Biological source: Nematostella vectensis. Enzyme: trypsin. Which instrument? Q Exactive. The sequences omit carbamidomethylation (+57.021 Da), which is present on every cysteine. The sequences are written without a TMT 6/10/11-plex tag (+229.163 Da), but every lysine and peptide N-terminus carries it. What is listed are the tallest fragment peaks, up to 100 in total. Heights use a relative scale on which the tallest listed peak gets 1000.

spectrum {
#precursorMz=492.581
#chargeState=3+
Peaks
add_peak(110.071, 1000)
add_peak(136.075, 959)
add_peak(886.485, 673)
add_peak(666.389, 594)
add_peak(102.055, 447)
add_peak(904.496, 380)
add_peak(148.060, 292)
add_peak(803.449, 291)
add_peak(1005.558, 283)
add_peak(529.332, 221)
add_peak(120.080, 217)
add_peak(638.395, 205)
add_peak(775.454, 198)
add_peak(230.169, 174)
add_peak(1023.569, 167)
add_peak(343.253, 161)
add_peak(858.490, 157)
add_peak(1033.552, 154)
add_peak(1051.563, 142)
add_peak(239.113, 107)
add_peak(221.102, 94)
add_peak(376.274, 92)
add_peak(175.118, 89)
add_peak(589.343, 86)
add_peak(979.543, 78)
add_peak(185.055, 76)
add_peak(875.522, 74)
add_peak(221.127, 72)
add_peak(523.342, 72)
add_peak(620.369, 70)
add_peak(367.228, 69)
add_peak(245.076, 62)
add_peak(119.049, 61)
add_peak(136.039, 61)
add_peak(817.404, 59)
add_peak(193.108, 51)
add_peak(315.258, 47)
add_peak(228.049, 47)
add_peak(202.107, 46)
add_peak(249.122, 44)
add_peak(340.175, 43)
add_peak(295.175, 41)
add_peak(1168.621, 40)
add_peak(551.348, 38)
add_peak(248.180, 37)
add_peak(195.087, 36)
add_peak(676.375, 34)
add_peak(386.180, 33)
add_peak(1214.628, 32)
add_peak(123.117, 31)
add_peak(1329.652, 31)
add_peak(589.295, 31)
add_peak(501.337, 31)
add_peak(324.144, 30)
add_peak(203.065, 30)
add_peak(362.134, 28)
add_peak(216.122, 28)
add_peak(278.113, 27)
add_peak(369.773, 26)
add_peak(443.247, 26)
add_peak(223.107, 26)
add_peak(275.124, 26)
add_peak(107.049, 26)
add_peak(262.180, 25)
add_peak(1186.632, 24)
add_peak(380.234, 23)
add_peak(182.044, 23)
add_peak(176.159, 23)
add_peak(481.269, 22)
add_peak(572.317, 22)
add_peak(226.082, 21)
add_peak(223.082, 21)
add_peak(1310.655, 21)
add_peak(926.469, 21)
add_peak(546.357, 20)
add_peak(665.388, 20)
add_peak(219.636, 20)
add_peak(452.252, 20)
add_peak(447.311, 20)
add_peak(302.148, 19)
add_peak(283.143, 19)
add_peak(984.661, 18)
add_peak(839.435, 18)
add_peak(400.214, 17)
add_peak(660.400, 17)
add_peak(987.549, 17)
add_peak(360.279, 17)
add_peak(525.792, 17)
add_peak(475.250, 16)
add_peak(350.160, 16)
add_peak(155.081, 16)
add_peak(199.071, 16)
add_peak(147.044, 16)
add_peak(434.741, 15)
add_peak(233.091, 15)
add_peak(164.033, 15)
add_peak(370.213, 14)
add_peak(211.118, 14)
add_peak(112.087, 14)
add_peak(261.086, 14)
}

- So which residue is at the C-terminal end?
  It is glutamate (E).

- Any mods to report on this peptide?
  No reportable modification.

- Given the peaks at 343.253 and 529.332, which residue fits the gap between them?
  Gap: 186.079 | Match: tryptophan (W) | Residue mass: 186.079

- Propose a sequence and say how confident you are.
  IWHHTFYNE, high

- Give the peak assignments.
  immonium E = 102.055; immonium H = 110.071; immonium F = 120.080; immonium Y = 136.075; y1 = 148.060; internal HT-28 = 211.118; internal HT-18 = 221.102; internal TF-28 = 221.127; cleaved tag = 230.169; internal HT = 239.113; y2-17 = 245.076; internal TF = 249.122; internal HH = 275.124; internal YN = 278.113; a1 = 315.258; internal WH = 324.144; b1 = 343.253; internal HTF = 386.180; a2 = 501.337; b2 = 529.332; a3 = 638.395; b3 = 666.389; a4 = 775.454; b4 = 803.449; b5-18 = 886.485; b5 = 904.496; a6 = 1023.569; b6-18 = 1033.552; b6 = 1051.563; a7 = 1186.632; b7 = 1214.628; b8-18 = 1310.655

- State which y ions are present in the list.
  y1.

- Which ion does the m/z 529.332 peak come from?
  m/z 529.332 is identified as b2, representing the first 2 residues (IW), charge 1+.